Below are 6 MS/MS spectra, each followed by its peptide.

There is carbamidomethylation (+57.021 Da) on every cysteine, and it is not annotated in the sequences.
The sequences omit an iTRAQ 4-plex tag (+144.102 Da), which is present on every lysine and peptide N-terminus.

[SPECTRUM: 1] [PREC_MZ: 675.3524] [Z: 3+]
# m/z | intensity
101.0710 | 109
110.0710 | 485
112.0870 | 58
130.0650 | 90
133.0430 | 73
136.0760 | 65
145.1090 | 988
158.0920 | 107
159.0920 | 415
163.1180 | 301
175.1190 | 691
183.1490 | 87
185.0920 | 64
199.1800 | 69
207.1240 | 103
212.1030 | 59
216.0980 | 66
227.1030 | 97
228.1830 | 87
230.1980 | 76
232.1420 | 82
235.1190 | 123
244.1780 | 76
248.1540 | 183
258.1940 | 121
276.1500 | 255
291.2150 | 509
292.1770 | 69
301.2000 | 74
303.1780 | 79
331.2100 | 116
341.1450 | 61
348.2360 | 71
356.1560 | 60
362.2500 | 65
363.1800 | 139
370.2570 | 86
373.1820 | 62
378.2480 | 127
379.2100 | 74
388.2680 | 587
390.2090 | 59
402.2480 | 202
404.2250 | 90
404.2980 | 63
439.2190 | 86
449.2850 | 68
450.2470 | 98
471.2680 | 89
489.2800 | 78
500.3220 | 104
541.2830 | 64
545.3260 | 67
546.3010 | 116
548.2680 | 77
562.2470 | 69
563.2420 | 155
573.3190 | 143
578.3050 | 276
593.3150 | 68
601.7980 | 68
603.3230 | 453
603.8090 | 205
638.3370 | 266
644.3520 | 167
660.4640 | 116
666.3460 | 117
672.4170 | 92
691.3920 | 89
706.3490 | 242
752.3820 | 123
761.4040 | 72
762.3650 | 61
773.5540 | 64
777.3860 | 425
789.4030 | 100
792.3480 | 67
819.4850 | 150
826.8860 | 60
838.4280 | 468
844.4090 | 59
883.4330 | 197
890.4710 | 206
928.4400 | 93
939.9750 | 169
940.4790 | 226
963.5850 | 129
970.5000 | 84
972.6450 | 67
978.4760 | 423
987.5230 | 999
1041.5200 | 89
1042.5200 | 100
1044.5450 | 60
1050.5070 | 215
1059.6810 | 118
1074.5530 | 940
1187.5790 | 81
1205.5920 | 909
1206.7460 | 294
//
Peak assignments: tag ion = 145.1090 | y1 = 175.1190 | imm H = 110.0710 | y7 = 838.4280 | y9 = 1050.5070 | y10²⁺ = 603.8090 | y3 = 402.2480 | y15²⁺ = 883.4330 | y5 = 644.3520 | b1 = 258.1940 | imm Q = 101.0710 | y1-NH3 = 158.0920 | b3 = 500.3220 | a1 = 230.1980 | b9²⁺ = 593.3150 | y13²⁺ = 762.3650 | y14²⁺ = 826.8860 | imm R-NH3 = 112.0870
Ranking:
- LLETTDRPDGHQNNLR at M+1: 99%
Chemical formula: C81[13C]3H139N28[15N]O29
Theoretical neutral mass: 2022.0364 Da
Share of listed intensity explained: 24%
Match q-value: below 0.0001
Protein match: Importin subunit beta-1 (Kpnb1, P70168)
Order taken from the database: T4-D6, P8-D9, G10-H11, Q12-N13, N14-L15

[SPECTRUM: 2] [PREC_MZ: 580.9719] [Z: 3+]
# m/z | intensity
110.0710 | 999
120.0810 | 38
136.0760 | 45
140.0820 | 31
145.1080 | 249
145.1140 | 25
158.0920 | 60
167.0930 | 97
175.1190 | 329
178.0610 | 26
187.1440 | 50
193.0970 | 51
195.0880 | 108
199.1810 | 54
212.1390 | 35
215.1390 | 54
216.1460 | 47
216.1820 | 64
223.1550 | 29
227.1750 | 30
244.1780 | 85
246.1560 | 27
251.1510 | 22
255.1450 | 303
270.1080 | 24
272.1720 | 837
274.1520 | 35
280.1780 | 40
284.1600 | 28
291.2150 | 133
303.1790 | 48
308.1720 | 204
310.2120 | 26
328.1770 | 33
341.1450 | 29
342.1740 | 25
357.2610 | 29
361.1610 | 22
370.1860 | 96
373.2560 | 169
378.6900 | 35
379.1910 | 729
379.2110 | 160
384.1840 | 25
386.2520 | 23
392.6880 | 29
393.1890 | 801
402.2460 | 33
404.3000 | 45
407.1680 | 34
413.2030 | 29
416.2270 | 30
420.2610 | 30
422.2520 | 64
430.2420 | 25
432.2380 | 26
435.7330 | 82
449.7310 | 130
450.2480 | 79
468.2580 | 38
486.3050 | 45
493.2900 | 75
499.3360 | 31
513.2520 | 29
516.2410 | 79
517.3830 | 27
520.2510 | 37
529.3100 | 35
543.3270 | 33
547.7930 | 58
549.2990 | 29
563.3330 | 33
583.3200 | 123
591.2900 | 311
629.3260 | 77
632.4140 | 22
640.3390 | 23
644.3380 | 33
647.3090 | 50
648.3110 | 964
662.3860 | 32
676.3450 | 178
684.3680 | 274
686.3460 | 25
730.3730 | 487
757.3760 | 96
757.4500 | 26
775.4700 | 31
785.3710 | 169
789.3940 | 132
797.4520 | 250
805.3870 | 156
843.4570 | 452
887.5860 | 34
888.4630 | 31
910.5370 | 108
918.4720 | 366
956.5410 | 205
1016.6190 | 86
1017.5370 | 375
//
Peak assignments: imm H = 110.0710 | b5 = 648.3110 | y2 = 272.1720 | b6²⁺ = 393.1890 | y6 = 730.3730 | y7 = 843.4570 | y1 = 175.1190 | b4 = 591.2900 | y2-NH3 = 255.1450 | tag ion = 145.1080 | y8 = 956.5410 | b1 = 308.1720 | b6 = 785.3710 | b2 = 379.2110 | b7²⁺ = 449.7310 | int GH = 195.0880 | int GH-CO = 167.0930 | a6 = 757.3760 | y4 = 516.2410 | y5 = 629.3260 | y1-NH3 = 158.0920 | b9-H2O²⁺ = 547.7930 | int LI-CO = 199.1810 | int IT = 215.1390 | int IT-CO = 187.1440 | imm Y = 136.0760 | a1 = 280.1780 | int PDGHL = 520.2510 | int PDGH = 407.1680 | int LI = 227.1750 | int APDG = 341.1450 | int HL-CO = 223.1550 | y3-NH3 = 384.1840 | int PDG = 270.1080 | int HL = 251.1510
Ranking:
- YAPDGHLITLS[Formyl]EPR: 90%
Chemical formula: C75[13C]3H121N20[15N]O24
Theoretical neutral mass: 1739.8964 Da
Share of listed intensity explained: 60%
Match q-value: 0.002
Order taken from the database: P3-D4, S11-E12

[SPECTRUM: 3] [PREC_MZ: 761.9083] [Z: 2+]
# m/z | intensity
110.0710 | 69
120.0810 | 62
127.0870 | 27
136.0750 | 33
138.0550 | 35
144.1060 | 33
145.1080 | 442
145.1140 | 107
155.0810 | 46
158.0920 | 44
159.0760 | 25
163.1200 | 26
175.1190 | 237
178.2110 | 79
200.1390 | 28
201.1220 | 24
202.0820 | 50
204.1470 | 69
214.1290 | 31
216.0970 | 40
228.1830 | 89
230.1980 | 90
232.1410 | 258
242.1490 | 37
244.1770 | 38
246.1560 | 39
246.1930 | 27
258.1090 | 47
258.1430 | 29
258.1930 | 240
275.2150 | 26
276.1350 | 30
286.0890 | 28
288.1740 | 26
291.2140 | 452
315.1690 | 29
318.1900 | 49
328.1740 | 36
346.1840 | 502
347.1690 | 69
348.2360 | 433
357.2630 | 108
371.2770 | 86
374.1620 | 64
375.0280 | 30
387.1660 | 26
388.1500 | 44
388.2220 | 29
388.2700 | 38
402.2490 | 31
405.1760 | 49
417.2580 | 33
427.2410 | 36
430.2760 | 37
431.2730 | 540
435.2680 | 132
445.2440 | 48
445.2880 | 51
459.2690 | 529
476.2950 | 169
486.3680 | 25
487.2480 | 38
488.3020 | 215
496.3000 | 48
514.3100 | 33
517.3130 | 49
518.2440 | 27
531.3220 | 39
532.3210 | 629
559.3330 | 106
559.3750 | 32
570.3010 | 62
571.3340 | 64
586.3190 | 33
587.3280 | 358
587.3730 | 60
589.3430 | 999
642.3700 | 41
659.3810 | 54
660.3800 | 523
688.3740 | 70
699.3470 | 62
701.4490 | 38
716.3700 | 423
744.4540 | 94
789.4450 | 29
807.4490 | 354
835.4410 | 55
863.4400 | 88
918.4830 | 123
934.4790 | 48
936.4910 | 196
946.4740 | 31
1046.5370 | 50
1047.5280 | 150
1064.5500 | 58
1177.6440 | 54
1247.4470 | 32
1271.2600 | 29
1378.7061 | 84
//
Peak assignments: y5 = 589.3430 | y4 = 532.3210 | a3 = 431.2730 | b3 = 459.2690 | y6 = 660.3800 | b2 = 346.1840 | y1 = 291.2140 | tag ion = 145.1080 | y2 = 348.2360 | b5 = 716.3700 | b4 = 587.3280 | y7 = 807.4490 | b1 = 232.1410 | y8 = 936.4910 | y9-NH3 = 1047.5280 | y3 = 435.2680 | y8-H2O = 918.4830 | a4 = 559.3330 | b6 = 863.4400 | a5 = 688.3740 | a1 = 204.1470 | y5-H2O = 571.3340 | imm F = 120.0810 | b5-NH3 = 699.3470 | b4-NH3 = 570.3010 | y9 = 1064.5500 | a6 = 835.4410 | y10 = 1177.6440 | y9-H2O = 1046.5370 | int QEF = 405.1760 | a2 = 318.1900 | b7 = 934.4790 | int QE = 258.1090 | int GP = 155.0810 | y6-H2O = 642.3700 | int LQ = 242.1490 | b2-H2O = 328.1740 | y3-H2O = 417.2580 | y4-H2O = 514.3100 | int FAG = 276.1350 | y7-H2O = 789.4450 | int GP-CO = 127.0870 | int QEF-H2O = 387.1660
Ranking:
- SNLQEFAGPSGK: 99%
Chemical formula: C61[13C]6H107N17[15N]2O21
Theoretical neutral mass: 1521.8031 Da
Share of listed intensity explained: 72%
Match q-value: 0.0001
Order taken from the database: none

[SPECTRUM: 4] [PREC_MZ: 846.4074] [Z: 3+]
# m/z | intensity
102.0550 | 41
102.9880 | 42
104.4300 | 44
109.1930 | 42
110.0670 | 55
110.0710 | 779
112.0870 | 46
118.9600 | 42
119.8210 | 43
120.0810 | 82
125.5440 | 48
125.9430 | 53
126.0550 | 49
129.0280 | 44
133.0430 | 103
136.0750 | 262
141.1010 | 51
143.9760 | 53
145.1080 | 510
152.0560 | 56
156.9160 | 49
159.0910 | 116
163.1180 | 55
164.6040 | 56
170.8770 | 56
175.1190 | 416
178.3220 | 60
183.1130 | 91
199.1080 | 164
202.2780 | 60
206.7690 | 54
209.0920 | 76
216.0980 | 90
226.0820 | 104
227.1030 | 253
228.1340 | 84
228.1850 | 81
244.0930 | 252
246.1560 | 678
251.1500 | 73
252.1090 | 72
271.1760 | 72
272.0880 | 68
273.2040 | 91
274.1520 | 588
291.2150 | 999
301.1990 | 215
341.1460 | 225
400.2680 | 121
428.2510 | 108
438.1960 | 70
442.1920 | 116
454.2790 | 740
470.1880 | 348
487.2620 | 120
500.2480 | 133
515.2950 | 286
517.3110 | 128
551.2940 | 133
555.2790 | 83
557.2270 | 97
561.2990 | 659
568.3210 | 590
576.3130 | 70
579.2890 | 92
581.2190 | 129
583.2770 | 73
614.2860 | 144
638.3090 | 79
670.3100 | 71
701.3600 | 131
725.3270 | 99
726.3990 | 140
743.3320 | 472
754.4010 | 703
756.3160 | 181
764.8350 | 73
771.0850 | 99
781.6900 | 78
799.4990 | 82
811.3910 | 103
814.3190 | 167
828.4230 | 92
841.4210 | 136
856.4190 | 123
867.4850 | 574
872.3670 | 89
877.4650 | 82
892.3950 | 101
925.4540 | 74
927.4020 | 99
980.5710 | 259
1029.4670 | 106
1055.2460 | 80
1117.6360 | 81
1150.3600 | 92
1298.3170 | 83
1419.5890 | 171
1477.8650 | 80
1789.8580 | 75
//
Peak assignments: y1 = 291.2150 | imm H = 110.0710 | y2 = 454.2790 | y4 = 754.4010 | a1 = 246.1560 | y3 = 568.3210 | b1 = 274.1520 | y5 = 867.4850 | tag ion = 145.1080 | b5 = 743.3320 | int PENE = 470.1880 | imm Y = 136.0750 | y6 = 980.5710 | int PE = 227.1030 | int EN = 244.0930 | int PEN = 341.1460 | b11 = 1419.5890 | int PE-CO = 199.1080 | b4 = 614.2860 | b3 = 500.2480 | y3-NH3 = 551.2940 | b6 = 856.4190 | imm W = 159.0910 | int EN-H2O = 226.0820 | imm C(cam) = 133.0430 | b5-H2O = 725.3270 | a6 = 828.4230 | y1-H2O = 273.2040 | int EN-CO = 216.0980 | y7 = 1117.6360 | int PE-H2O = 209.0920 | int PENEI = 583.2770 | int HL = 251.1500 | int NH = 252.1090 | imm E = 102.0550
Ranking:
- EPENEISSDCNHLLWNYK at M+1: 98%
Chemical formula: C105[13C]6H166N28[15N]2O36S
Theoretical neutral mass: 2535.1944 Da
Share of listed intensity explained: 61%
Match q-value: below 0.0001
Protein match: Golgi apparatus protein 1 (Glg1, Q61543)
Order taken from the database: P2-E3, S7-N11

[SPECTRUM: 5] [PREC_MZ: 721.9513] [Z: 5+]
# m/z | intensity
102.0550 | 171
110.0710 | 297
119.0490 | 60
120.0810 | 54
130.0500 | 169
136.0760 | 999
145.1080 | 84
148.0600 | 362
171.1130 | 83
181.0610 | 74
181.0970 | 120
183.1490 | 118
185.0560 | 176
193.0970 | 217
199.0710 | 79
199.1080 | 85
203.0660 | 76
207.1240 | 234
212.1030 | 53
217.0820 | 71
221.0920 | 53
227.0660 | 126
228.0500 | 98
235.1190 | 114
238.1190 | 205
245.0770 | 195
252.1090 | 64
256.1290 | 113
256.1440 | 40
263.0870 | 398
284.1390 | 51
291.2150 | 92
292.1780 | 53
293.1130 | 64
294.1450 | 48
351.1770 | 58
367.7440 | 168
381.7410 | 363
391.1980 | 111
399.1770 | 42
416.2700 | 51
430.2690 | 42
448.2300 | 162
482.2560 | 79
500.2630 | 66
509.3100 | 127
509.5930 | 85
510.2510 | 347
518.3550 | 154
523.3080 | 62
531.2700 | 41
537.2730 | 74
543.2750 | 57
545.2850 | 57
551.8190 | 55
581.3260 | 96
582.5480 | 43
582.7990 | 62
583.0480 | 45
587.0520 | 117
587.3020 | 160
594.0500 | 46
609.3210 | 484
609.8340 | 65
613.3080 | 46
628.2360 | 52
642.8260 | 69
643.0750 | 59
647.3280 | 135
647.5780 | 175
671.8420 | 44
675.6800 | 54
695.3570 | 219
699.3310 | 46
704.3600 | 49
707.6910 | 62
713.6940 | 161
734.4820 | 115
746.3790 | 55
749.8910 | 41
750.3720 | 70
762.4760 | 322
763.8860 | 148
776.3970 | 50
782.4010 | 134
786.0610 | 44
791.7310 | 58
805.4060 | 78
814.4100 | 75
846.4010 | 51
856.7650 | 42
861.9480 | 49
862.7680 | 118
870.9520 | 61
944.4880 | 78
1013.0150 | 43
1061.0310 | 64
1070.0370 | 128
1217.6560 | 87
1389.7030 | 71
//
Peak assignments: imm Y = 136.0760 | y2 = 263.0870 | b4²⁺ = 381.7410 | y1 = 148.0600 | b4 = 762.4760 | imm H = 110.0710 | int PH-CO = 207.1240 | b10²⁺ = 695.3570 | int GY-CO = 193.0970 | int PTG-H2O = 238.1190 | y2-H2O = 245.0770 | imm E = 102.0550 | y1-H2O = 130.0500 | int NPHV = 448.2300 | b16³⁺ = 713.6940 | b2 = 518.3550 | b11²⁺ = 763.8860 | b16²⁺ = 1070.0370 | int PT-H2O = 181.0970 | b20³⁺ = 862.7680 | a4 = 734.4820 | int PH = 235.1190 | int PTG = 256.1290 | b8 = 1217.6560 | int PT = 199.1080 | b11³⁺ = 509.5930 | tag ion = 145.1080 | int PT-CO = 171.1130 | b12-H2O²⁺ = 805.4060 | b14²⁺ = 944.4880 | b12²⁺ = 814.4100 | b10 = 1389.7030 | b16-H2O²⁺ = 1061.0310 | int HN = 252.1090 | int YE = 293.1130 | b6²⁺ = 523.3080 | b13²⁺ = 870.9520 | b18³⁺ = 791.7310 | int HVN = 351.1770 | b12³⁺ = 543.2750 | int PHVNP = 545.2850 | b7²⁺ = 551.8190 | b15³⁺ = 675.6800 | imm F = 120.0810 | int NP = 212.1030 | int GY = 221.0920 | int PWGDGN[Deamidated] = 628.2360 | int PW = 284.1390 | b13-H2O²⁺ = 861.9480 | b15²⁺ = 1013.0150 | b5²⁺ = 430.2690 | int FHN = 399.1770 | int PW-CO = 256.1440
Ranking:
- TKPFPWGDGN[Deamidated]HTLFHNPHVNPLPTGYEDE: 95%
Chemical formula: C160[13C]6H233N41[15N]2O48
Theoretical neutral mass: 3604.7255 Da
Share of listed intensity explained: 62%
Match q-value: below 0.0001
Protein match: Cytochrome c oxidase subunit 6A1, mitochondrial (Cox6a1, P43024)
Order taken from the database: T1-K2, P3-F4, G9-N10, P17-H18, V19-N20, P21-E27

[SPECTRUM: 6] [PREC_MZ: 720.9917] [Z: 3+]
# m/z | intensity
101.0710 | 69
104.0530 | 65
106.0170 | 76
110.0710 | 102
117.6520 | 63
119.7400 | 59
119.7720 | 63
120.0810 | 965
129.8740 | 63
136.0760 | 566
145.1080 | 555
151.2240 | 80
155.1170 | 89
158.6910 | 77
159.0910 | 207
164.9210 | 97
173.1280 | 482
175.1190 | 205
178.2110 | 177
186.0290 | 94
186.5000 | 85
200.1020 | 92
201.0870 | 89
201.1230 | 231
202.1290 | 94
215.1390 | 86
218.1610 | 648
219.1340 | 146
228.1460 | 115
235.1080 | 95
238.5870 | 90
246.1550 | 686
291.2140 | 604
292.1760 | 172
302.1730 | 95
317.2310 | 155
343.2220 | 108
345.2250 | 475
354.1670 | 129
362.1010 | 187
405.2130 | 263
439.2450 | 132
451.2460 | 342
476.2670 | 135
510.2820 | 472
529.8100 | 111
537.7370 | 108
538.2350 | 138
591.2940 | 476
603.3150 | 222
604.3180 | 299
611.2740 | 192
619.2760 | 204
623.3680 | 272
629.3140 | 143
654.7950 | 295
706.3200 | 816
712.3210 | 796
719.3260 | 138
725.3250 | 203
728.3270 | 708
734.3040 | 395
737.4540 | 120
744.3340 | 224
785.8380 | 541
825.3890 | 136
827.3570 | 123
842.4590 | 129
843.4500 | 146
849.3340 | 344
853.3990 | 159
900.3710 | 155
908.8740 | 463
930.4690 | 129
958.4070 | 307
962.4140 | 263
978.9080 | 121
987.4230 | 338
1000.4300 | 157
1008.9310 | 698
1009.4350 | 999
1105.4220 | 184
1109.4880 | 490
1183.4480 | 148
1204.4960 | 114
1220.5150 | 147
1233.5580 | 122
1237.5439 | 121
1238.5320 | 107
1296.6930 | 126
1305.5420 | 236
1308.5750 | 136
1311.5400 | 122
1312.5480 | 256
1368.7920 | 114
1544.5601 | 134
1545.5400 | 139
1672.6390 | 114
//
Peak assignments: imm F = 120.0810 | b5 = 706.3200 | y4 = 712.3210 | y10²⁺ = 728.3270 | b1 = 246.1550 | a1 = 218.1610 | y1 = 291.2140 | tag ion = 145.1080 | y11²⁺ = 785.8380 | y7 = 1109.4880 | b4 = 591.2940 | b2 = 345.2250 | y13²⁺ = 908.8740 | y5 = 849.3340 | y2 = 451.2460 | y14²⁺ = 958.4070 | y9²⁺ = 654.7950 | y6 = 962.4140 | y8²⁺ = 619.2760 | y3 = 611.2740 | int MDD = 362.1010 | b6 = 853.3990 | y13-NH3²⁺ = 900.3710 | a2 = 317.2310 | y8-NH3 = 1220.5150 | y10-H2O²⁺ = 719.3260 | a6 = 825.3890 | y9 = 1308.5750 | b3 = 476.2670 | y8 = 1237.5439 | int AQ = 200.1020 | imm Q = 101.0710 | imm M = 104.0530
Ranking:
- TVMDDFAQFLDTCCK plus a sodium ion in place of a proton (+21.982 Da), site not determined: 90%
Protein match: Albumin (Alb, P07724)

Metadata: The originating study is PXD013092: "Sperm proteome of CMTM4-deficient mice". Derived from Mus musculus. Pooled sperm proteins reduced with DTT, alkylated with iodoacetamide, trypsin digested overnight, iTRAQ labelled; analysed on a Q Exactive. Digestion enzyme: trypsin. What were the spectra measured on? Q Exactive.